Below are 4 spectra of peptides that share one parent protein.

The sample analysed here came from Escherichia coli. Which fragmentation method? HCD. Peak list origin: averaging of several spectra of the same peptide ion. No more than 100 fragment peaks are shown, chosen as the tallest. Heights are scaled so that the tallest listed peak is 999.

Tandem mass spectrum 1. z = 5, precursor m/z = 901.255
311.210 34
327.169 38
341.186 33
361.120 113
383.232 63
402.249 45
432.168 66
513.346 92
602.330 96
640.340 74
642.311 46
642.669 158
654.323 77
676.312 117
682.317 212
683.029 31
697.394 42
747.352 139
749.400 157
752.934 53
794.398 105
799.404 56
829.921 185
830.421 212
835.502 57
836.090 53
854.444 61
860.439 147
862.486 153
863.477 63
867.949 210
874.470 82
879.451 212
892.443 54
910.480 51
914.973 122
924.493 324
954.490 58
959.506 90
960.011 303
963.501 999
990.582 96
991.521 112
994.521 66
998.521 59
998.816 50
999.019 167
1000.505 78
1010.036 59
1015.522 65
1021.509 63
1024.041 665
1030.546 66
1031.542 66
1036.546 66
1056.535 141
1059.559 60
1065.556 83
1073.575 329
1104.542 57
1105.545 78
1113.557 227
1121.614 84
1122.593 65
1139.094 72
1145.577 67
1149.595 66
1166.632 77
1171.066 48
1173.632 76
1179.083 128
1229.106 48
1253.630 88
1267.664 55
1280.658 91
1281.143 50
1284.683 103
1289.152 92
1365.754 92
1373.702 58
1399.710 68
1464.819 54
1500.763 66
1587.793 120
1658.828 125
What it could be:
#1 WNMLHPLETPRVPYIAQVMNDAPAVASTDYMKLFAEQVR (confidence 99%)
Fragment assignments: 361.120 (int MND) | 402.249 (y3) | 602.330 (y5) | 640.340 (b16+++) | 642.669 (y17+++) | 654.323 (a5) | 682.317 (b5) | 683.029 (b17+++) | 749.400 (y6) | 794.398 (y13++) | 829.921 (y14++) | 830.421 (y14++ iso1) | 836.090 (b21+++) | 862.486 (y7) | 863.477 (y7 iso1) | 867.949 (b14++) | 879.451 (y15++) | 914.973 (y16++) | 924.493 (b15++) | 954.490 (y17-H2O++) | 960.011 (b16++) | 963.501 (y17++) | 990.582 (y8) | 999.019 (y18++) | 1015.522 (b17-NH3++) | 1021.509 (b8) | 1024.041 (b17++) | 1056.535 (y19++) | 1073.575 (b18++) | 1104.542 (b9-H2O) | 1105.545 (b9-H2O iso1) | 1113.557 (y20++) | 1121.614 (y9) | 1139.094 (b19++) | 1179.083 (y21++) | 1253.630 (b21++) | 1267.664 (y10-NH3) | 1284.683 (y10) | 1289.152 (b22++) | 1399.710 (y11) | 1500.763 (y12) | 1587.793 (y13) | 1658.828 (y14)

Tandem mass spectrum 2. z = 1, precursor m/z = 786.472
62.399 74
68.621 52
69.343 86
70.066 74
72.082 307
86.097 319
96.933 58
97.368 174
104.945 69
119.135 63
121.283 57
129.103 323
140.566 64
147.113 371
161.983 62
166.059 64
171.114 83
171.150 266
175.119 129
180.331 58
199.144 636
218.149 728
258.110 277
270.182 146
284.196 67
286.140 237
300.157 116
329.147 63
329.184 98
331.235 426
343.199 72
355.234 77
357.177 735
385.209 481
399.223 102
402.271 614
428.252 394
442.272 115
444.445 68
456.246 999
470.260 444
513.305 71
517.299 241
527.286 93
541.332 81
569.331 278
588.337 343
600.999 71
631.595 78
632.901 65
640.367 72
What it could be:
#1 VVADAIAK (confidence 99%)
Fragment assignments: 72.082 (Imm-V) | 86.097 (Imm-L/I) | 129.103 (y1-H2O) | 147.113 (y1) | 171.114 (int VA) | 171.150 (a2) | 199.144 (b2) | 218.149 (y2) | 258.110 (int ADA) | 270.182 (b3) | 286.140 (int VAD) | 300.157 (int DAI) | 331.235 (y3) | 357.177 (int VADA) | 385.209 (b4) | 402.271 (y4) | 428.252 (a5) | 456.246 (b5) | 517.299 (y5) | 541.332 (a6) | 569.331 (b6) | 588.337 (y6) | 640.367 (b7)

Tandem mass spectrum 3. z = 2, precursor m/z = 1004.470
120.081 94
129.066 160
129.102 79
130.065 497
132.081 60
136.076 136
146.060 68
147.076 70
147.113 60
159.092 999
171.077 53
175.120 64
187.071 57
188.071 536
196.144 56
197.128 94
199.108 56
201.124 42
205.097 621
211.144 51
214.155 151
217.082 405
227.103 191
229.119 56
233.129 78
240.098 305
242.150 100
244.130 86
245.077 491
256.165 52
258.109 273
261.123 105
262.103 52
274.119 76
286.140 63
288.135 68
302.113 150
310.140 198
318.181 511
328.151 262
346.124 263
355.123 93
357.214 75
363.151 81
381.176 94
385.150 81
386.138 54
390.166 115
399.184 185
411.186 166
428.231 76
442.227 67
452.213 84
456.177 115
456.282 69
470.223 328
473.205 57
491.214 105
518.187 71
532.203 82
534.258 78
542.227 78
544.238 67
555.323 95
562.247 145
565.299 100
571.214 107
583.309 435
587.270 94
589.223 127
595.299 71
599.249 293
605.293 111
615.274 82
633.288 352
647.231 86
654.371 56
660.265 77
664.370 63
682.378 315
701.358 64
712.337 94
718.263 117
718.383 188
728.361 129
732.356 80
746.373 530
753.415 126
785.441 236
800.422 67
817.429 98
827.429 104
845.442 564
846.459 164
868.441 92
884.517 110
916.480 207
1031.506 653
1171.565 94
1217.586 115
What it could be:
#1 YPETAALVADWTDEQIW (confidence 99%)
Fragment assignments: 136.076 (Imm-Y) | 159.092 (Imm-W) | 205.097 (y1) | 233.129 (a2) | 244.130 (int TAA) | 256.165 (int AAL) | 261.123 (b2) | 286.140 (int VAD) | 310.140 (int PET-H2O) | 318.181 (y2) | 328.151 (int PET) | 346.124 (int TDE) | 357.214 (int TAAL) | 390.166 (b3) | 399.184 (int PETA) | 428.231 (y3-H2O) | 470.223 (int PETAA) | 473.205 (b4-H2O) | 491.214 (b4) | 518.187 (int DWTD) | 532.203 (int WTDE) | 534.258 (a5) | 544.238 (b5-H2O) | 562.247 (b5) | 583.309 (int PETAAL) | 605.293 (a6) | 615.274 (b6-H2O) | 633.288 (b6) | 718.383 (a7) | 728.361 (b7-H2O) | 746.373 (b7) | 827.429 (b8-H2O) | 845.442 (b8) | 846.459 (b8 iso1) | 916.480 (b9) | 1031.506 (b10) | 1217.586 (b11)

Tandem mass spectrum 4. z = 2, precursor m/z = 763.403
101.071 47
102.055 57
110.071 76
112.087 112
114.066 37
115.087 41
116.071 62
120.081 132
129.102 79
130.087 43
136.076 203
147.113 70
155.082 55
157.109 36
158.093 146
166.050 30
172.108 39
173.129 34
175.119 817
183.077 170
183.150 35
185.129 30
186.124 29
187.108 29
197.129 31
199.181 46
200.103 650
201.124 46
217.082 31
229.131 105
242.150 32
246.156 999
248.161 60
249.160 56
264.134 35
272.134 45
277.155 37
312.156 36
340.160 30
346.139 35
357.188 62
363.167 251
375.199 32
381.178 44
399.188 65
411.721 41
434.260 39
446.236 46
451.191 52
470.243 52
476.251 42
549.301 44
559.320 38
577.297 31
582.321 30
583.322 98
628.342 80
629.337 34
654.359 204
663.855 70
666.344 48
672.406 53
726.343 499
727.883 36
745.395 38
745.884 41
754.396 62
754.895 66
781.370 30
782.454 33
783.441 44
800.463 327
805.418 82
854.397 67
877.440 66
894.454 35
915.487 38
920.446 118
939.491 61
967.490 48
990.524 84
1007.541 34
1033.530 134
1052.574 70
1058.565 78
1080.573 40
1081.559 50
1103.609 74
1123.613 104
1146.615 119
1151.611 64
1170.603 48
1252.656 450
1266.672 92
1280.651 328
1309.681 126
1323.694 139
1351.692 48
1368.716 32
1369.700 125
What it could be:
#1 AQYLIDQLLAEAR and a sodium ion in place of a proton (+21.982 Da), position not fixed by the fragments (confidence 99%)
Fragment assignments: 101.071 (Imm-Q) | 102.055 (Imm-E) | 112.087 (Imm-R-NH3) | 136.076 (Imm-Y) | 157.109 (y1-H2O) | 158.093 (y1-NH3) | 172.108 (a2) | 175.119 (y1) | 183.077 (b2-NH3) | 185.129 (int LA) | 200.103 (b2) | 229.131 (y2-NH3) | 242.150 (int QL) | 246.156 (y2) | 249.160 (int YL-CO) | 277.155 (int YL) | 346.139 (b3-NH3) | 357.188 (y3-H2O) | 363.167 (b3) | 375.199 (y3) | 446.236 (y4) | 476.251 (b4) | 559.320 (y5) | 582.321 (y10++) | 663.855 (y11++) | 672.406 (y6) | 726.343 (b6) | 727.883 (y12++) | 754.396 (p-H2O++) | 754.895 (p-NH3++) | 782.454 (y7-H2O) | 783.441 (y7-NH3) | 800.463 (y7) | 854.397 (b7) | 920.446 (y8-NH3) | 939.491 (a8) | 967.490 (b8) | 1033.530 (y9-NH3) | 1052.574 (a9) | 1080.573 (b9) | 1081.559 (b9 iso1) | 1123.613 (a10) | 1146.615 (y10-NH3) | 1151.611 (b10) | 1252.656 (a11) | 1280.651 (b11) | 1309.681 (y11-NH3) | 1323.694 (a12) | 1351.692 (b12)

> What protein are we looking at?
Pyruvate dehydrogenase E1 component (aceE, P0AFG8).

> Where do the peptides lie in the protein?
AQYLIDQLLAEAR (33-45), YPETAALVADWTDEQIW (342-358), WNMLHPLETPRVPYIAQVMNDAPAVASTDYMKLFAEQVR (775-813), VVADAIAK (867-874).

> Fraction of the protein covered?
Of the 887 residues in the protein, the peptides cover 77, or 9%.